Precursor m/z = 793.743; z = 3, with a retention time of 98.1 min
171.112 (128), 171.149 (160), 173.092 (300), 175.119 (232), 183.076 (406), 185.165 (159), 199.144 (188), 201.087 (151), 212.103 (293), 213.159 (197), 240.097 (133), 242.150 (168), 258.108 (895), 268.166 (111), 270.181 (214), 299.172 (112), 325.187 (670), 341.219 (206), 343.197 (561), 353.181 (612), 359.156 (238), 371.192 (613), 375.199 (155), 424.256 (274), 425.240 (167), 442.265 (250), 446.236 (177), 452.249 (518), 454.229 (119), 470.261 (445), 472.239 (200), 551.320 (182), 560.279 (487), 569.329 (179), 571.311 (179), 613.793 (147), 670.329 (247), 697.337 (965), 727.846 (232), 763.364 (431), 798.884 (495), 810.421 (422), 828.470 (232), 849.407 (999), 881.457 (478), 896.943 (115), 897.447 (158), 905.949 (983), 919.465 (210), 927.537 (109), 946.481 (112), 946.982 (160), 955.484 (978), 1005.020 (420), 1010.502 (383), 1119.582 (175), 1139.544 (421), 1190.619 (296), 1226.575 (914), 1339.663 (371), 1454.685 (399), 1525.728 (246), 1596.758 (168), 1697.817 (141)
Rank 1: EAGLVVLTAADLSEEAIHNAAER, high
Modifications: none; Formula: C101H167N29O37; Backbone bonds with an ion: 20 of 22; From protein: DNA-binding transcriptional regulator NtrC (Pden_4129, A1B9J9); Residues: 195-217; Species: Paracoccus denitrificans
Identified fragments: 171.11: GL internal, 171.15: VV-CO internal, 173.09: a2, 175.12: y1, 183.08: b2-H2O, 185.17: LV-CO internal, 199.14: VV internal, 201.09: b2, 213.16: LV internal, 240.10: b3-H2O, 242.15: AGL internal, 258.11: b3, 270.18: GLV internal, 341.22: AGLV internal, 343.20: a4, 353.18: b4-H2O, 359.16: TAAD internal, 371.19: b4, 375.20: y3, 442.27: a5, 446.24: y4, 452.25: b5-H2O, 470.26: b5, 551.32: b6-H2O, 560.28: y5, 569.33: b6, 613.79: y11++, 670.33: y12++, 697.34: y6, 727.85: y13++, 763.36: y14++, 798.88: y15++, 810.42: y7, 849.41: y16++, 881.46: y8, 896.94: y17-H2O++, 897.45: y17-H2O++ isotope, 905.95: y17++, 946.48: y18-H2O++, 946.98: y18-H2O++ isotope, 955.48: y18++, 1005.02: y19++, 1010.50: y9, 1139.54: y10, 1226.58: y11, 1339.66: y12, 1454.69: y13, 1525.73: y14, 1596.76: y15, 1697.82: y16
Further peaks fit a co-eluting peptide: GGALVATVMSNLGLER (2+), giving 299.17: b4, 919.47: y8, 1119.58: y10, 1190.62: y11

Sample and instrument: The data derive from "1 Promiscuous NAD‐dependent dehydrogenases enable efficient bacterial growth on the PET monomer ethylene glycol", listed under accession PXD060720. Species sampled: Paracoccus denitrificans SD1. Experimental condition: material: cells. Digestion of the proteins employed trypsin. Run on Orbitrap Exploris 480, fragmented with HCD.